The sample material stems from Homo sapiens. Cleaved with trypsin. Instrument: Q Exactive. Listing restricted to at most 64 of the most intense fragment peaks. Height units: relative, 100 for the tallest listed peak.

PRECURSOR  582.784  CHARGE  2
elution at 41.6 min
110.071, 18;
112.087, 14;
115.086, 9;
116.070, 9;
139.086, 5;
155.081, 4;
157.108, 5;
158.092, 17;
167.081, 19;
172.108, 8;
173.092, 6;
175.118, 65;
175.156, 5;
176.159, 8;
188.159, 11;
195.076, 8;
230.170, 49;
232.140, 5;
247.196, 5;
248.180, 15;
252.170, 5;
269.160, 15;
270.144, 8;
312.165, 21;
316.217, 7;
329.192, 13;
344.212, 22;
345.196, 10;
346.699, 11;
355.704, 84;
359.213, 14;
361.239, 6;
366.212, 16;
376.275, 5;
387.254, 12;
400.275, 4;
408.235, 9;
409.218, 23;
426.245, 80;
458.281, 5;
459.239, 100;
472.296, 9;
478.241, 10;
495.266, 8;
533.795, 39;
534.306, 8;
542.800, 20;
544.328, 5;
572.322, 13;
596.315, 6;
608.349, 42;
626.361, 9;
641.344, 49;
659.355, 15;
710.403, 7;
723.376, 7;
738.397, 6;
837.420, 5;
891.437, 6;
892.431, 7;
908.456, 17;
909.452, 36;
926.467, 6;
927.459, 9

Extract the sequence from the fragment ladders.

The neutral mass of the precursor (m/z 582.784, 2+) is 1163.553 Da.

y ions, from the C-terminus, starting at water plus a proton (19.018):
y1 175.118: +156.100 = R
y2 232.140: +57.022 = G
y3 329.192: +97.052 = P
y4 426.245: +97.053 = P
Delta (MH+ - last y): 738.32 = an open gap

In the b series, reading runs from the N-terminus and begins at a proton (1.007):
b1 344.212: +343.205 = N with the terminal +229.16
b2 459.239: +115.027 = D
b3 572.322: +113.083 = L/I

The complement of y 426.245 lies 167.00 from b 572.322: S(+79.97)

The match is the peptide [TMT6plex]-NDIS[Phospho]PPGR. Its calculated mass is 1163.554 Da. The masses do not tell L from I, so that choice is not read from the ladders.

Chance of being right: 0.99
Ion assignments:
mz,ion
112.087,imm R-NH3
155.081,int(PG)
157.108,y1-H2O
158.092,y1-NH3
175.118,y1
230.170,whole tag
232.140,y2
312.165,y3-NH3
316.217,a1
329.192,y3
344.212,b1
408.235,y4-H2O
409.218,y4-NH3
426.245,y4
459.239,b2
495.266,y5-H3PO4
533.795,prec-H3PO4^2
544.328,a3
572.322,b3
608.349,y6-H3PO4
641.344,b4-H3PO4
723.376,y7-H3PO4
738.397,b5-H3PO4